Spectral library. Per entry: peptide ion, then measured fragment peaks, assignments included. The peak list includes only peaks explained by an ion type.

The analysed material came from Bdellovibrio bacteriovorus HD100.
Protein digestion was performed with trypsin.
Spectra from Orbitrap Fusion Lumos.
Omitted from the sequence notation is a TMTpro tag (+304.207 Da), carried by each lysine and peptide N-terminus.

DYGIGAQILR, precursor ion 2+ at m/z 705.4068
(175.119,0.24) = y1
(257.124,0.05) = int(GAQ)
(271.176,0.06) = y2-NH3
(288.203,0.03) = y2
(305.213,0.06) = tag ion
(370.208,0.03) = int(IGAQ)
(384.259,0.03) = y3-NH3
(420.241,0.23) = b1
(583.305,0.03) = b2
(640.325,0.15) = b3
(657.406,0.09) = y6
(696.403,0.03) = precursor-H2O++
(725.413,0.04) = a4
(753.406,0.16) = b4
(770.482,0.03) = y7
(810.426,0.13) = b5
(827.510,0.13) = y8
(881.468,0.18) = b6
(973.547,0.03) = y9-NH3
(990.571,1.00) = y9
(1009.526,0.26) = b7
(1122.610,0.09) = b8
How sure: 0.99